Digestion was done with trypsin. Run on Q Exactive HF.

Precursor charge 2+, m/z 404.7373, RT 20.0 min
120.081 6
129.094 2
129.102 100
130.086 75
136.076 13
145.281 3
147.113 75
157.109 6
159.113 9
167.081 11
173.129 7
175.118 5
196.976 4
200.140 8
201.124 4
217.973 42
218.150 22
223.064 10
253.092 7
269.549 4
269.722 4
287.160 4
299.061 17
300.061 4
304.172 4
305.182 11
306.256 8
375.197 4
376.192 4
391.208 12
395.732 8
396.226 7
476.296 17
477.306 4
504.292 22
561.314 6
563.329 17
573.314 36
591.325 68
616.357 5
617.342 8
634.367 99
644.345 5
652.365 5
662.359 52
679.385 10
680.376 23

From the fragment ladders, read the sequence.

The 2+ precursor at m/z 404.7373 corresponds to a neutral mass of 807.460 Da.

Here is the y series, read from the C-terminus and starting from water plus a proton (19.018):
y1 147.113: +128.095 = K
y2 218.150: +71.037 = A
y3 305.182: +87.032 = S
y? 652.365: +347.183 = a gap (residues unknown)
The gap from the last y ion to the whole peptide (MH+) is 156.10, which corresponds to R

The b series is read from the N-terminus and starts from a proton (1.007):
b? 391.208: +390.201 = a gap (residues unknown)
b? 504.292: +113.084 = L/I
b? 591.325: +87.033 = S
b? 662.359: +71.034 = A
The whole peptide (MH+ - H2O) lies 128.10 above the last b ion, matching K

Between the cleavages of b 391.208 and y 652.365, by the precursor mass: 234.10 = a gap that could be A + Y, or F + S, or H + P

Partial sequence: R[gap 234.10]LSAK. Any L could be I.

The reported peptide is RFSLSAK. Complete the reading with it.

234.10 = FS (calculated 234.100)
The whole peptide comes to 807.460 Da, against 807.460 measured.

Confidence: 99%
Peaks accounted for:
120.081	imm(F)
129.102	y1-18
130.086	y1-17
147.113	y1
200.140	y2-18
201.124	y2-17
218.150	y2
287.160	b5-18^2
305.182	y3
391.208	b3
395.732	p-18^2
396.226	p-17^2
476.296	a4
504.292	b4
563.329	a5
573.314	b5-18
591.325	b5
634.367	a6
644.345	b6-18
652.365	y6
662.359	b6